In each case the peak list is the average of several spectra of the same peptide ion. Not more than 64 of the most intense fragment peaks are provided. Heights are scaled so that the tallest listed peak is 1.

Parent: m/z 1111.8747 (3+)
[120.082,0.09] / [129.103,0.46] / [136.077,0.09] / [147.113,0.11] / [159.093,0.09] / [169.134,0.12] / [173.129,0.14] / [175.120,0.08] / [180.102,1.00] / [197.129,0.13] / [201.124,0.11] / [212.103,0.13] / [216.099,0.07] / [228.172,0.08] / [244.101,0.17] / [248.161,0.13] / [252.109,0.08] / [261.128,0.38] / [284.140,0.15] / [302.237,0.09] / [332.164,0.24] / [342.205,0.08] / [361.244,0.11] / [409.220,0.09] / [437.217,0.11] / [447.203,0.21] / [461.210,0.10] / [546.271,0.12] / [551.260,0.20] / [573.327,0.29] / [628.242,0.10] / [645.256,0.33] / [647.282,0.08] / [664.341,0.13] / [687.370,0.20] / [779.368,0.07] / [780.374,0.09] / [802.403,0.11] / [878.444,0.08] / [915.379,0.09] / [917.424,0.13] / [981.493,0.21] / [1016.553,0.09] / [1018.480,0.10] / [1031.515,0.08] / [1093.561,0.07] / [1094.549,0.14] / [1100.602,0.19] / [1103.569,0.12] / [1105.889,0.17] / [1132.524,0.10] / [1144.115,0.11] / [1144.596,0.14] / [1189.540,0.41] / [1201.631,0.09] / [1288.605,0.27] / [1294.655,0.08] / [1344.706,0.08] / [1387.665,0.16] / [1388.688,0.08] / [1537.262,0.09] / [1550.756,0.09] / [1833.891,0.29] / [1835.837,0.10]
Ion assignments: 147.113 -> y1, 248.161 -> y2, 361.244 -> y3, 573.327 -> y5, 687.370 -> y6, 802.403 -> y7, 917.424 -> y8, 1018.480 -> y9, 1132.524 -> y10, 1189.540 -> y11, 1288.605 -> y12, 1387.665 -> y13, 1550.756 -> y14, 1833.891 -> y16, 981.493 -> y17^2, 1201.631 -> y21^2, 1294.655 -> y22^2, 1537.262 -> y27^2, 261.128 -> b2, 332.164 -> b3, 461.210 -> b4, 129.103 -> y1-H2O, 197.129 -> b2-CH4SO, 915.379 -> b8-NH3, 1105.889 -> precursor-H2O^3, 212.103 -> NP internal, 216.099 -> NT internal, 228.172 -> VK internal, 284.140 -> PW internal, 342.205 -> LVE internal, 447.203 -> PWY internal, 546.271 -> PWYV internal, 136.077 -> immonium Y, 159.093 -> immonium W, 1388.688 -> y13 iso1
Proposed peptide: LM(ox)AENGNWLVEVKPWYVVGNTDDNPDITK (0.99)
Mods: oxidation on M2
Molecular formula: C149H225N37O48S
Bonds covered: 20 of 28
Taxon: Escherichia coli

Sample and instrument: Sample organism: Escherichia coli. Tandem mass spectra were obtained by HCD.